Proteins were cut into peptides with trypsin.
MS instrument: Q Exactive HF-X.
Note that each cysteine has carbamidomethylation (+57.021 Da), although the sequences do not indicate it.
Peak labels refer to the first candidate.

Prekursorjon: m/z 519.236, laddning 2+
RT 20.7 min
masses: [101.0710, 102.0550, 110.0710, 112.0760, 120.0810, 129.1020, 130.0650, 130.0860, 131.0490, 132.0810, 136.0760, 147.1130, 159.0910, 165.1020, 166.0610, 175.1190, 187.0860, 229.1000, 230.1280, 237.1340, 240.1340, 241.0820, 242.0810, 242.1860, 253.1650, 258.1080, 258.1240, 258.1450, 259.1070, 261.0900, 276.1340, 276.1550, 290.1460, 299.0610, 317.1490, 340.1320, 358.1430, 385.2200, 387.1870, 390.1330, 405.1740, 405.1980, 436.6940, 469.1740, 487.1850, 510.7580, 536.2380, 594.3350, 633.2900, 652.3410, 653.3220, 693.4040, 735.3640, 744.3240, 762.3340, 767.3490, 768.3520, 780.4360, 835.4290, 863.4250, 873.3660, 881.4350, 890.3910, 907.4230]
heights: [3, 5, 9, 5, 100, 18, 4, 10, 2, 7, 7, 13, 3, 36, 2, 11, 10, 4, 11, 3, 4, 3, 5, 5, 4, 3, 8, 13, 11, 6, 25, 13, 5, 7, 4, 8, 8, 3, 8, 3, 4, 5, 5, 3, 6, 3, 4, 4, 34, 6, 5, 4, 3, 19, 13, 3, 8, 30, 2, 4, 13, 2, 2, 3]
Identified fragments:
- y(1) +K, 147.11
- y(2) +E, 276.16
- y(3) +E, 405.20
- y(4) +M, 536.24
- y(5) +P, 633.29
- y(5)++, 317.15
- y(6) +E, 762.33
- y(7) +Q, 890.39
- b(2) +FQ, 276.13
- b(3) +E, 405.17
- y(1)-H2O, 129.10
- y(1)-NH3, 130.09
- y(2)-H2O, 258.15
- y(3)-H2O, 387.19
- y(6)-H2O, 744.32
- y(7)-NH3, 873.37
- y(7)-H2O++, 436.69
- b(2)-H2O, 258.12
- b(2)-NH3, 259.11
- internal PM, 229.10
- internal QE, 258.11
- internal ME, 261.09
- internal EPM-H2O, 340.13
- internal EPM, 358.14
- internal MEE, 390.13
- internal EPME, 487.19
- Imm-Q, 101.07
- Imm-E, 102.06
- Imm-F, 120.08
ID: FQEPMEEK - high
Monoisotopic mass: 1036.4535 Da; Explained intensity: 61%; Cleavages seen: 7 of 7; Order taken from the database: none